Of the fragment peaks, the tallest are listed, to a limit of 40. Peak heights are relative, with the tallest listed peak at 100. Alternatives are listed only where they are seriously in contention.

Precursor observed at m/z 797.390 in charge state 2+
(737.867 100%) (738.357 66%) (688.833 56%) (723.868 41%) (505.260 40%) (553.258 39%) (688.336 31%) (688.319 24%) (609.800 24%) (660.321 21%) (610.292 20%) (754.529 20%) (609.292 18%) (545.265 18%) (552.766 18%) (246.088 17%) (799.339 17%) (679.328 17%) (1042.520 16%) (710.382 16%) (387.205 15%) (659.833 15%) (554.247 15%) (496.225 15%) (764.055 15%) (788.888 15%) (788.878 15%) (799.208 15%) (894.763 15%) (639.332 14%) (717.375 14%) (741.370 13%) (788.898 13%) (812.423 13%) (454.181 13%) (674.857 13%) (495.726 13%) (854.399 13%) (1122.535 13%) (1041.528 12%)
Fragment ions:
b(2): 246.088
b(4): 454.181
b(9)++: 495.726
b(9)++ M+1: 496.225
y(5): 505.260
b(10)++: 545.265
b(5): 553.258
b(11)++: 609.292
y(12)++: 639.332
y(13)++: 674.857
b(13)-H2O++: 679.328
b(13)++: 688.336
b(14)++: 737.867
precursor-NH3++: 788.878
y(8): 812.423
y(10): 1041.528
Proposed peptide: NMAHVTQAHVQTGVT (secure)
Bonds covered: 10 of 14
Protein match: Ataxin-2-like protein (Atxn2l, Q7TQH0)
Taxon: Mus musculus
Order taken from the database: N1-M2, T6-Q7, A8-H9, T12-G13

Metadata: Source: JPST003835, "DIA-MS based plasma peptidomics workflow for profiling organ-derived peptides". Sample source (organism): Mus musculus. Sample conditions: material: kidney; extract: endogenous peptide extract. The peptides went into the measurement without being digested by a protease. Instrument | timsTOF HT.